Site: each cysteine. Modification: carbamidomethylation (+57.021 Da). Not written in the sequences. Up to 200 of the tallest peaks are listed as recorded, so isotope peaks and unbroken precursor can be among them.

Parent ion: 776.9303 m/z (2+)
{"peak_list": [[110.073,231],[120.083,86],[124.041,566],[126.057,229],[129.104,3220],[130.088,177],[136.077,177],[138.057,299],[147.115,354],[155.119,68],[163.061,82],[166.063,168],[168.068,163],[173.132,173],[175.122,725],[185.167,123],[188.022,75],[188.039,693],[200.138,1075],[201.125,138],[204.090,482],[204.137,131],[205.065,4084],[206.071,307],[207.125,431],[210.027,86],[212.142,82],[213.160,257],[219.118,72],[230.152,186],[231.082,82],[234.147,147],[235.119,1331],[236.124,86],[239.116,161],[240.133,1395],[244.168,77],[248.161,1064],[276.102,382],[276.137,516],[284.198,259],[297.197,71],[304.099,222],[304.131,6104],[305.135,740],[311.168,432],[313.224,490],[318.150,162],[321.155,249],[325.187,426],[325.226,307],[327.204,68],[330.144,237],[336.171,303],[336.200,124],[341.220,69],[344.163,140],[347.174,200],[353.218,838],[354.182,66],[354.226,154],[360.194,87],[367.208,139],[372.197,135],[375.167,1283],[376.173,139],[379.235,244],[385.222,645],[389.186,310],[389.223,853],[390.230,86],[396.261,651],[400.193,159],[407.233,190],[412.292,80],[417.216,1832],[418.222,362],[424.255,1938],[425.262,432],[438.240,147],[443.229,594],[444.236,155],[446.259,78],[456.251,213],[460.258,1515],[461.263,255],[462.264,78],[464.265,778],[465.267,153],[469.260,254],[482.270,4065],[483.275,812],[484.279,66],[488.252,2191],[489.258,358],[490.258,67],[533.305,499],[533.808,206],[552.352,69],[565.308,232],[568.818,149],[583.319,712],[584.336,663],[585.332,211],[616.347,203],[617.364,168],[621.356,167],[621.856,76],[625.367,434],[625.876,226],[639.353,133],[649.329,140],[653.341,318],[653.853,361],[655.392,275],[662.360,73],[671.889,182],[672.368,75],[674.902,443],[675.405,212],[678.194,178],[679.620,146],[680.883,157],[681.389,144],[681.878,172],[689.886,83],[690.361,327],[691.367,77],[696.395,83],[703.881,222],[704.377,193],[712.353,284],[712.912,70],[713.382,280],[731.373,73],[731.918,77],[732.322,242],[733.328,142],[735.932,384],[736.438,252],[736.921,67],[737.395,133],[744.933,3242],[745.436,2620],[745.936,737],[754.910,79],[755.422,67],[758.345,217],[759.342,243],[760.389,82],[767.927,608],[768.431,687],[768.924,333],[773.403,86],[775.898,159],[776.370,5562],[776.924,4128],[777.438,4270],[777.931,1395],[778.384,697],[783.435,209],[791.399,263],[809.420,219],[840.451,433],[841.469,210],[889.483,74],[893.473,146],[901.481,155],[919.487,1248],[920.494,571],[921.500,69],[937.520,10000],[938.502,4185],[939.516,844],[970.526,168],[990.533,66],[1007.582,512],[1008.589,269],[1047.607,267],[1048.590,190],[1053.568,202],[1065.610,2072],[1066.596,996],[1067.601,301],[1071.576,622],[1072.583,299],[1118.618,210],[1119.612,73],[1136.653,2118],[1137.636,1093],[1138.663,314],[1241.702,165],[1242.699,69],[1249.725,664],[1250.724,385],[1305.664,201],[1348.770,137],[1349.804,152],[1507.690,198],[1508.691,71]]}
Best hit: GM[Oxidation]VLAKPGSITPHTK (very high)
Modified residues: oxidation on M2; Chemical formula: C68H117N19O20S; Error: +1.1 ppm; Residues the ladder does not order: G1-M2
Annotation: 937.52 (y9+), 304.13 (b3+), 776.92 (precursor++), 205.07 (b2+), 482.27 (y4+), 744.93 (precursor-CH4SO++), 745.44 (precursor-CH4SO++ iso1), 488.25 (b5+), 1136.65 (y11+), 1065.61 (y10+), 424.26 (b5-CH4SO+), 417.22 (b4+), 460.26 (y9-H2O++), 240.13 (b3-CH4SO+), 235.12 (internal PH), 919.49 (y9-H2O+), 200.14 (internal AK), 248.16 (y2+), 389.22 (a4+), 353.22 (b4-CH4SO+), 483.28 (y4+ iso1), 464.27 (y4-H2O+), 305.14 (b3+ iso1), 745.94 (precursor-CH4SO++ iso2), 583.32 (y5+), 768.43 (precursor-NH3++), 1249.73 (y12+), 385.22 (y3+), 1071.58 (b11+), 767.93 (precursor-H2O++), 920.49 (y9-H2O+ iso1), 276.14 (a3+), 1007.58 (b11-CH4SO+), 533.31 (y10++), 313.22 (internal LAK), 674.90 (y13++), 625.37 (y12++), 840.45 (y8+), 425.26 (b5-CH4SO+ iso1), 207.13 (internal PH-CO), 1250.72 (y12+ iso1), 418.22 (b4+ iso1), 489.26 (b5+ iso1), 147.12 (y1+), 653.34 (b13++), 1072.58 (b11+ iso1), 1008.59 (b11-CH4SO+ iso1), 1047.61 (y10-H2O+), 284.20 (internal VLA), 213.16 (internal VL), 469.26 (y9++), 565.31 (y5-H2O+), 110.07 (imm H), 703.88 (b14++), 675.41 (y13++ iso1), 1118.62 (y11-H2O+), 783.44 (y7+), 533.81 (y10++ iso1), 616.35 (b6+), 1053.57 (b11-H2O+), 704.38 (b14++ iso1), 1048.59 (y10-NH3+), 230.15 (y2-H2O+), 130.09 (y1-NH3+), 970.53 (b10+), 1241.70 (b13-CH4SO+), 239.12 (internal HT), 465.27 (y4-H2O+ iso1), 568.82 (y11++), 367.21 (y3-H2O+), 201.13 (internal SI), 1348.77 (y13+), 360.19 (internal M[Oxidation]VL), 236.12 (internal PH iso1), 696.40 (y6+), 412.29 (internal VLAK), 1119.61 (y11-H2O+ iso1), 921.50 (y9-H2O+ iso2), 1242.70 (b13-CH4SO+ iso1), 552.35 (b6-CH4SO+), 490.26 (b5+ iso2), 484.28 (y4+ iso2)

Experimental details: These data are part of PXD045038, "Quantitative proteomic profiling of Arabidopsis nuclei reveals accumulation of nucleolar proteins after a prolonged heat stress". Source species: Arabidopsis thaliana. Recorded for this sample: strain: Col-0; material: seedling nuclei; time: 15-day-old seedlings; medium: MS medium with 1% sucrose; extract: nuclear protein extract. Protease: trypsin. Data acquired on Q Exactive Plus.